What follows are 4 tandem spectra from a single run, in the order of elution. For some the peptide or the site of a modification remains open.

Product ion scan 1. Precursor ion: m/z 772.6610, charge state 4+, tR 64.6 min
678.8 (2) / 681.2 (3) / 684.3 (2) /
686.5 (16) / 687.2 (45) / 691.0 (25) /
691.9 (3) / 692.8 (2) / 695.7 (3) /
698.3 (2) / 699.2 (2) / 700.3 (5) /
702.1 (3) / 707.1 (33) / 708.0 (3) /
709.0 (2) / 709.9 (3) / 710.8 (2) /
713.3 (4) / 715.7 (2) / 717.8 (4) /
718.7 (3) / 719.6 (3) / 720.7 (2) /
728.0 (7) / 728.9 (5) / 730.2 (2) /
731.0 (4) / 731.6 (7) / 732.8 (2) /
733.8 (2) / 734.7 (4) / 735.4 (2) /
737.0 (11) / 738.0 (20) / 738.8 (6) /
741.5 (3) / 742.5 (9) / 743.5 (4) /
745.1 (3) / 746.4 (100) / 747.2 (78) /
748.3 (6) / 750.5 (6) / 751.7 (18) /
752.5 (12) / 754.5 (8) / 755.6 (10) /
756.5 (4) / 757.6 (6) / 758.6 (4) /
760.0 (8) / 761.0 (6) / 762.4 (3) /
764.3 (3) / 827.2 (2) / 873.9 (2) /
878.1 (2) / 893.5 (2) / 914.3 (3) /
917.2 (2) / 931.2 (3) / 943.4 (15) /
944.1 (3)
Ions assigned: -
Candidate peptides: unassigned

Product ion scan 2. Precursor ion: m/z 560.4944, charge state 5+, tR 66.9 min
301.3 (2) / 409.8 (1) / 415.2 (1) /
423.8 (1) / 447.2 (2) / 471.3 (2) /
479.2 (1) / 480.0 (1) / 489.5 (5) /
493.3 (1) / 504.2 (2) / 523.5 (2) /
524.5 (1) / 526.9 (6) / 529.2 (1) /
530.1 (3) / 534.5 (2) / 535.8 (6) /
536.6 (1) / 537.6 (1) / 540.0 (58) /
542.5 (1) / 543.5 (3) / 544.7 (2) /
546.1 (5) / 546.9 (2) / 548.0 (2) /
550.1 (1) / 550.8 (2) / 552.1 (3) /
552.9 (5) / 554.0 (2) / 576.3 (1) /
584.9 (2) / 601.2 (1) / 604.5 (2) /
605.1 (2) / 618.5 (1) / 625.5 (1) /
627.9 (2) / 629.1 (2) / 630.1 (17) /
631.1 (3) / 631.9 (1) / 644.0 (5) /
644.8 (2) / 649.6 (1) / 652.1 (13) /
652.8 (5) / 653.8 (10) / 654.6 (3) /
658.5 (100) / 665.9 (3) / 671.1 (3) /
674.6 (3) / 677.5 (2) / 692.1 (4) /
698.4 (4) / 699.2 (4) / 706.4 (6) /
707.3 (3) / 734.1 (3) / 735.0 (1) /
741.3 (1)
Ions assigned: -
Candidate peptides: unknown

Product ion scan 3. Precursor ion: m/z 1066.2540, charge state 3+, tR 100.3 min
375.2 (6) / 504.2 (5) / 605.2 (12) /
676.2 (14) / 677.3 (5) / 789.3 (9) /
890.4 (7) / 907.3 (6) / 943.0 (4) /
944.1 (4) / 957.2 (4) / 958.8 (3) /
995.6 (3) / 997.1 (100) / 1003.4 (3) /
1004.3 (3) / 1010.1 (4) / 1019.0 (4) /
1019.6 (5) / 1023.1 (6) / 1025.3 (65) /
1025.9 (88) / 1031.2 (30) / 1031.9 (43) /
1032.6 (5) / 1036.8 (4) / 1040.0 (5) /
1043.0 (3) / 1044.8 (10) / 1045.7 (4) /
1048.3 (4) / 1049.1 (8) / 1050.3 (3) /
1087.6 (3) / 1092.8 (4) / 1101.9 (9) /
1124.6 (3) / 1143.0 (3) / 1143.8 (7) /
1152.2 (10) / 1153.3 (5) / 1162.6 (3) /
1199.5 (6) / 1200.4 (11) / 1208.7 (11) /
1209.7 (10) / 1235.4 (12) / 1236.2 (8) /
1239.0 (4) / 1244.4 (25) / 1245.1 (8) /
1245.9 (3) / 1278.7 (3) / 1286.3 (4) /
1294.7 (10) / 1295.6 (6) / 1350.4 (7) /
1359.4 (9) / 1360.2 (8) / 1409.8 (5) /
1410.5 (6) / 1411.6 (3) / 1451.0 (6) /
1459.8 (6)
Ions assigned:
  997.1 y21(2+)
  1244.4 y27(2+)
  1019.6 b10
  943.0 b21(2+)
  1124.6 y10-H2O
  1294.7 y12-H2O
  1200.4 y26-H2O(2+)
  1295.6 y12-H2O iso1
Candidate peptides:
- SRPLVRAPAAALASAPGLGGAAVPSFWPPNAAR	45%

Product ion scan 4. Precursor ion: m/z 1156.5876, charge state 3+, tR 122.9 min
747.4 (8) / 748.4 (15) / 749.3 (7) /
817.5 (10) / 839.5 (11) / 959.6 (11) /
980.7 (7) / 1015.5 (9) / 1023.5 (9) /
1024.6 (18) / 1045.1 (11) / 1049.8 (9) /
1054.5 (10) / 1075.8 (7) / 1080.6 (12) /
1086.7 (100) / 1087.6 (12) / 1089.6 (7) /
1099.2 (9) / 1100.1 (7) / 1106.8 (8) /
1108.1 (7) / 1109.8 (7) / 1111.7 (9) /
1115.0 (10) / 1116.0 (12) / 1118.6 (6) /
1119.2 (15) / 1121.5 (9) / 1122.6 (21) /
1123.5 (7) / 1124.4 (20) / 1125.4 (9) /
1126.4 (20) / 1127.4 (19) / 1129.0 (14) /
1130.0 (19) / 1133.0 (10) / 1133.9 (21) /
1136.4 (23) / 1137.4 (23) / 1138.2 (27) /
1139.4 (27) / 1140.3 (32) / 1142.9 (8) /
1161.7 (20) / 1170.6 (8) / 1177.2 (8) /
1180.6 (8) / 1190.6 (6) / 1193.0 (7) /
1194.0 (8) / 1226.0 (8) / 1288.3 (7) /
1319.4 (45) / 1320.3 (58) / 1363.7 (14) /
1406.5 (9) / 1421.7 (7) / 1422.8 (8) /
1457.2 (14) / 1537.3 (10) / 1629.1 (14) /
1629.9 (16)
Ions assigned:
  1023.5 y9
  1122.6 y10 +V
  959.6 y17(2+)
  1137.4 y20(2+) +PEE
  1194.0 y21(2+) +L
  1319.4 y24(2+) +PGP
  1406.5 y26(2+) +SS
  1457.2 y27(2+) +T
  1629.1 y30(2+) +PSC(+57.02)
  1086.7 y30(3+)
  1124.4 y31(3+) +N
  1080.6 b20(2+)
  1116.0 b21(2+) +A
  1123.5 y10 iso1
Candidate peptides:
- PNPSC(+57.02)TSSPGPLPEEIRNLLADVETFVADTLK	90%
Chemical formula: C151H243N39O52S | Theoretical neutral mass: 3466.7290 Da | Error: +3.4 ppm

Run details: The protease used was trypsin. The method of fragmentation was CID. Fragment masses are of low resolution, good to about 0.5 m/z.